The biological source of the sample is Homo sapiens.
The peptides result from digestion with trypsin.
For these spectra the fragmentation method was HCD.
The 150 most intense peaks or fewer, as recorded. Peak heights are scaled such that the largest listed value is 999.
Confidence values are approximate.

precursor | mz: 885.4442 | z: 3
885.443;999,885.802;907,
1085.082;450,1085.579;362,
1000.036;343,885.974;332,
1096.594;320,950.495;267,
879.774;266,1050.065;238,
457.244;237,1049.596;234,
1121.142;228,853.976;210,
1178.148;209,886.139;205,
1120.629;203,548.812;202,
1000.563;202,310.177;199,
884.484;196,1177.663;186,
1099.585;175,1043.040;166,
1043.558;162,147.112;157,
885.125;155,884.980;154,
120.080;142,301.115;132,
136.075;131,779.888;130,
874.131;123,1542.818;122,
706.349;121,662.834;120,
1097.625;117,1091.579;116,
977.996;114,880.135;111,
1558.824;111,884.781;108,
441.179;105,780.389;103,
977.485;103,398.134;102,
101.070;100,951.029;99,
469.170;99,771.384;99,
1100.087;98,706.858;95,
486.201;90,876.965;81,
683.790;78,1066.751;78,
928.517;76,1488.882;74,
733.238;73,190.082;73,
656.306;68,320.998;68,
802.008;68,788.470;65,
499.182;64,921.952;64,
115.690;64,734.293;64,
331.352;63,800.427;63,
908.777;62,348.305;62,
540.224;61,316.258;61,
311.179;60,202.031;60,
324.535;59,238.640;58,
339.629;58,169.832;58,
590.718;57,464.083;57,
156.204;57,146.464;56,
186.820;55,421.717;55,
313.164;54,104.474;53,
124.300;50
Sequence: N[+0.9840]GQNAAVVHRFESFPAGSTLIFYK
Certainty: medium
Not ruled out: NGQ[+0.9840]NAAVVHRFESFPAGSTLIFYK, very low
Too few site-determining ions to place the modification firmly.
Neutral mass: 2653.311 Da
Ions assigned under the best match: y19++ (1085.082), y19++ 13C (1085.579), y17++ (1000.036), y10+ (1096.594), y16++ (950.495), parent-NH3+++ (879.774), y3+ (457.244), y10++ (548.812), y2+ (310.177), y1+ (147.112), imm(F) (120.080), b3+ (301.115), imm(Y) (136.075), b14++ (779.888), b13++ (706.349), b12++ (662.834), b14++ 13C (780.389), b19-H2O++ (977.485), b4-NH3+ (398.134), imm(Q) (101.070), b5-NH3+ (469.170), b5+ (486.201), y8+ (928.517), b7+ (656.306), y2+ 13C (311.179)